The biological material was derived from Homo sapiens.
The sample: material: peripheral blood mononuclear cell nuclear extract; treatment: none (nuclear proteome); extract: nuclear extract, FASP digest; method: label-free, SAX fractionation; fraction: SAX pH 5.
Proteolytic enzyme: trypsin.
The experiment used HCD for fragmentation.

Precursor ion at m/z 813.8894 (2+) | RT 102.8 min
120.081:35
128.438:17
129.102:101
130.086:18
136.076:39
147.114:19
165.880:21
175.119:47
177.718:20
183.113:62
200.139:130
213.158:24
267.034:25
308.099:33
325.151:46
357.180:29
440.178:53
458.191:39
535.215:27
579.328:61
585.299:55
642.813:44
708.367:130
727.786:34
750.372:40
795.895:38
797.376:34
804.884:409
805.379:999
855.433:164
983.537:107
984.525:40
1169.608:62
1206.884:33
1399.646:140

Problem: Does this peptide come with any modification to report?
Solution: Reportable modification: yes; deamidation on N4.

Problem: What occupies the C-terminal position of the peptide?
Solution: R = arginine.

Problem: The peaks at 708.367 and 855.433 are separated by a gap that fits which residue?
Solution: Measured gap 147.066 versus residue mass 147.068: a match to phenylalanine (F).

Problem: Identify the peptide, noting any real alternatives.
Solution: QVDN(+0.98)GEKFEFSGLR
Estimated confidence: firm

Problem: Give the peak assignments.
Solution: 805.38 (p-NH3 2+); 804.88 (p-H2O 2+); 855.43 (y7); 1399.65 (y12); 708.37 (y6); 200.14 (a2); 983.54 (y8); 1169.61 (y10); 579.33 (y5); 585.30 (y10 2+); 440.18 (b4-H2O); 175.12 (y1); 325.15 (b3-H2O); 642.81 (y11 2+); 458.19 (b4); 120.08 (immonium F)

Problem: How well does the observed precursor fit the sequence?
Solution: From the calculated m/z, 813.8916, an error of -2.6 ppm follows.

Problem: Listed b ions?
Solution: b4.

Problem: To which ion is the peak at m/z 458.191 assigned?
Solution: The annotation at m/z 458.191 is b4, which stands for the first 4 residues (QVDN), charge 1+.